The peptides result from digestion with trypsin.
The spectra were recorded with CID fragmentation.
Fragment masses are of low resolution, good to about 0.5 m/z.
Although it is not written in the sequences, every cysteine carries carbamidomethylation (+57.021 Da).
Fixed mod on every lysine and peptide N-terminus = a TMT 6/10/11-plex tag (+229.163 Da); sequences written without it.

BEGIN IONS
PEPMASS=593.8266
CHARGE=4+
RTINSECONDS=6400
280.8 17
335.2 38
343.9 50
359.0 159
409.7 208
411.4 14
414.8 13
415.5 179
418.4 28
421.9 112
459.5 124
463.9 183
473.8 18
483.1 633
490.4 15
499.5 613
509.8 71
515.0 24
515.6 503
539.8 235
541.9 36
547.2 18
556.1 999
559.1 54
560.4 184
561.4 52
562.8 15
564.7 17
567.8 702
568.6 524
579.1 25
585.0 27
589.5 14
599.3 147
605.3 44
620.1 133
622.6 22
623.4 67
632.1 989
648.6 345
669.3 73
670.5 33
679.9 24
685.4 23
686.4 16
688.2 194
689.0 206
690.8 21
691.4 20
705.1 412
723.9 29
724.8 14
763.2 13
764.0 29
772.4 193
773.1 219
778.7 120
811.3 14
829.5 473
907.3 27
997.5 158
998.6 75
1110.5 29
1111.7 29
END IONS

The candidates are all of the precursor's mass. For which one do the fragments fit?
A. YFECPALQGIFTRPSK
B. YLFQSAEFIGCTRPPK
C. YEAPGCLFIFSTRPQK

A
Count the b and y ions that match: 20 for A, 4 for B and 5 for C.

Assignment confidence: 99%
Assignments:
560.4,y3 +PSK
359.0,y4(2+) +R
409.7,y5(2+) +T
539.8,y7(2+) +IF
567.8,y8(2+) +G
632.1,y9(2+) +Q
421.9,y9(3+)
688.2,y10(2+) +L
459.5,y10(3+)
723.9,y11(2+) +A
772.4,y12(2+) +P
515.6,y12(3+)
669.3,b3 +YFE
463.9,b5(2+) +CP
997.5,b6 +A
499.5,b6(2+)
1110.5,b7 +L
620.1,b8(2+) +Q
648.6,b9(2+) +G
705.1,b10(2+) +I
778.7,b11(2+) +F
907.3,b13(2+) +TR
483.1,y11(3+) or y6(2+)
561.4,y3 iso1
670.5,b3 iso1
998.6,b6 iso1